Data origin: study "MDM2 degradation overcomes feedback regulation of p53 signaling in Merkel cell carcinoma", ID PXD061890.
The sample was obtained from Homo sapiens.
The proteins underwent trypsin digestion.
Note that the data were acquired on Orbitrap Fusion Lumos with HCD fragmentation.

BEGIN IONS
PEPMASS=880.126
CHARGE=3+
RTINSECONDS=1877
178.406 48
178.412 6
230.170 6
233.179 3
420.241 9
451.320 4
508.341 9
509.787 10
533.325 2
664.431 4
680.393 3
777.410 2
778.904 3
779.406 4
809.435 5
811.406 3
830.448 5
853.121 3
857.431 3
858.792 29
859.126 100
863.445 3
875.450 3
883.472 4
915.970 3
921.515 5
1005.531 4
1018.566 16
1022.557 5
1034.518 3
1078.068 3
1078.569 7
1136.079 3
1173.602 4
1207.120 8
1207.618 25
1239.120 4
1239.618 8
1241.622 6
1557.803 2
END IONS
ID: [+304.2071]-DLFEGRPPM[+15.9949]EQPPC[+57.0215]GVGK[+304.2071] - near certain, 99%
Mods: a TMTpro tag on the N-terminus, oxidation on M9, carbamidomethylation on C14 and a TMTpro tag on K18
Monoisotopic mass: 2637.3540 Da
Bond coverage: 10 of 17
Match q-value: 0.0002
Source protein: Transcription elongation factor A protein-like 1 (TCEAL1, Q15170)
Species: Homo sapiens
Precursor neutral mass: 2637.356 Da
Fragment matches: parent-CH4SO+++ = 858.79; y7 = 1018.57; y7++ = 509.79; b1 = 420.24; y2 = 508.34; b6 = 1022.56; y6 = 921.52; b4 = 809.44; b6-NH3 = 1005.53; y4 = 664.43; y1 = 451.32; b3 = 680.39; b2 = 533.33